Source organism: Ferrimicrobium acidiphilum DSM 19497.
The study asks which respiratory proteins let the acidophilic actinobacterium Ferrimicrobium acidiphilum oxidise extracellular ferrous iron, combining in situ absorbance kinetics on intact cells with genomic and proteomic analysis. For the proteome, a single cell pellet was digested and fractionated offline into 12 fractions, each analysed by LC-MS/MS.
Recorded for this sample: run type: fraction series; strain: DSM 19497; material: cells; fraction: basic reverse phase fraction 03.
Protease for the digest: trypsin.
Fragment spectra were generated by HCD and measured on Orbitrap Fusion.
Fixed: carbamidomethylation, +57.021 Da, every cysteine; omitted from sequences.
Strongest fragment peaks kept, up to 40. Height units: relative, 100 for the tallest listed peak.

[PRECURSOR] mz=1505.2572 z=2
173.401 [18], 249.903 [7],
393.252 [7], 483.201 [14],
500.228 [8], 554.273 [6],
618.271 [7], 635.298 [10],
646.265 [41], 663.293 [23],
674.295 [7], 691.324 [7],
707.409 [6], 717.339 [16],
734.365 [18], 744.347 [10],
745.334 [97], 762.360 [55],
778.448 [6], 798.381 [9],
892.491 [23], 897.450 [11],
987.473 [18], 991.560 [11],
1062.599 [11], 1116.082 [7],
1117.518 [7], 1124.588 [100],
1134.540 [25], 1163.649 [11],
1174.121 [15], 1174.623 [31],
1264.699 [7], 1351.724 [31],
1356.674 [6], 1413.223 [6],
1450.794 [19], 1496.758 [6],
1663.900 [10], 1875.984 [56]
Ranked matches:
  ANWGAYVPGAFPDNVVSTTAVNANTVVFK	0.99
Elemental formula: C138H205N35O41
Monoisotopic mass: 3008.5032 Da
Mass error: -1.1 ppm
Protein's organism: Ferrimicrobium acidiphilum
Order taken from the database: A1-A5, P8-A10, P12-D13, N14-V15, N24-V26, V27-K29
Explained peaks: 393.252 is y3, 483.201 is b5-NH3, 500.228 is b5, 635.298 is a6, 646.265 is b6-NH3, 663.293 is b6, 707.409 is y6, 734.365 is a7, 744.347 is b7-H2O, 745.334 is b7-NH3, 762.360 is b7, 778.448 is y7, 892.491 is y8, 987.473 is b10, 991.560 is y9, 1062.599 is y10, 1116.082 is y22-NH3++, 1117.518 is b11-NH3, 1124.588 is y22++, 1134.540 is b11, 1163.649 is y11, 1174.121 is y23++, 1174.623 is y23++ isotope, 1264.699 is y12, 1351.724 is y13, 1450.794 is y14, 1496.758 is precursor-NH3++, 1663.900 is y16, 1875.984 is y18